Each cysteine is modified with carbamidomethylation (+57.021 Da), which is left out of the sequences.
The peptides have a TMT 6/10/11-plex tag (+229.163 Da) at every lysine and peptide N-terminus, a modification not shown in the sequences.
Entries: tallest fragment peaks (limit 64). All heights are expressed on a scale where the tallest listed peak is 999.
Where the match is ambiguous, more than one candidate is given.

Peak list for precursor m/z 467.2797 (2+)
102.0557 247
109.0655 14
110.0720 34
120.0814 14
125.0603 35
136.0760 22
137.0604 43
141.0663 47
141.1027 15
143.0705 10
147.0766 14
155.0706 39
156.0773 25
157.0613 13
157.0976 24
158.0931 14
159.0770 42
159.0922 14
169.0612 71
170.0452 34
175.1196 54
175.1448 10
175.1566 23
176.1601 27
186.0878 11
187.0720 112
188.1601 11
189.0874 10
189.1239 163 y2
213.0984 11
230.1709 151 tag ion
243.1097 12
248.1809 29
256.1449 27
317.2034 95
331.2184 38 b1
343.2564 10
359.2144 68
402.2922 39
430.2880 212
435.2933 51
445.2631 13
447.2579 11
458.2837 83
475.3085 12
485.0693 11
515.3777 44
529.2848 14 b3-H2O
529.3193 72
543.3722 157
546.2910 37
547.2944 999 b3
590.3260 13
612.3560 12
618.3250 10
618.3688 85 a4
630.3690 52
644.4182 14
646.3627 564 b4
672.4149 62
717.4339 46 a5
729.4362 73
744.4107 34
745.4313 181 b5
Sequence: TTDVVVA
Posterior probability: 80%
Other contenders: none found
Neutral mass: 932.545 Da

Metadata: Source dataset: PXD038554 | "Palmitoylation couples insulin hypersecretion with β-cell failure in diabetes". In terms of species, the sample is from Mus musculus. Recorded for this sample: material: pancreatic islets; extract: acyl-RAC palmitoylated protein enrichment. The peptides come from proteins digested with trypsin. Mass spectrometer used: Q Exactive HF.